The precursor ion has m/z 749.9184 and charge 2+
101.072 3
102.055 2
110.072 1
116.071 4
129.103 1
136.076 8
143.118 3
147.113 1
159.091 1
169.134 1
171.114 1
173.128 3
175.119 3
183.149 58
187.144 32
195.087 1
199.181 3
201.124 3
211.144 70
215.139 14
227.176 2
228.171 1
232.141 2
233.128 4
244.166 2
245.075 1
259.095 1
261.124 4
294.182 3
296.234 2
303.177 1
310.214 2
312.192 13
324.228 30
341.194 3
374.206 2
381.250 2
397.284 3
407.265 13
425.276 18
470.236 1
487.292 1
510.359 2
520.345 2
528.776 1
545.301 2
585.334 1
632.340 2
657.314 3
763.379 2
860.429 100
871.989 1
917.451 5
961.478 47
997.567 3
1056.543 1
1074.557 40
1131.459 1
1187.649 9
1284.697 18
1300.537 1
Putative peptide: TLPLLTPMSE(me)VAGR 0.85
Molecular formula: C66H115N17O20S | Monoisotopic mass: 1497.8225 Da | Explained intensity: 87% | Cleavages seen: 11 of 13 | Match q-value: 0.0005 | Source protein: Alanine dehydrogenase (ald, Q08352) | Protein positions: 124-137 | Precursor neutral mass: 1497.822 Da | Residues the ladder does not order: T1-L2, E10-V11
Labelled peaks: y1 175.119, y2 232.141, y3 303.177, y5 545.301, y6 632.340, y7 763.379, y8 860.429, y9 961.478, y10 1074.557, y11 1187.649, y12 1284.697, b2 215.139, b3 312.192, b4 425.276, y10-H2O 1056.543, y10-H2O²⁺ 528.776, b3-H2O 294.182, b4-H2O 407.265, b5-H2O 520.345, a2 187.144, a4 397.284, int. VA-CO 143.118, int. VA 171.114, int. LP-CO 183.149, int. LL-CO 199.181, int. LP 211.144, int. LL 227.176, int. LPL 324.228

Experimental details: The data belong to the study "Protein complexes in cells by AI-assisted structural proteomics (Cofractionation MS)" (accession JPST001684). The sample originates from Bacillus subtilis subsp. subtilis str. 168. Sample details: strain: 168. The peptides result from digestion with trypsin. Note that the instrument was Q Exactive.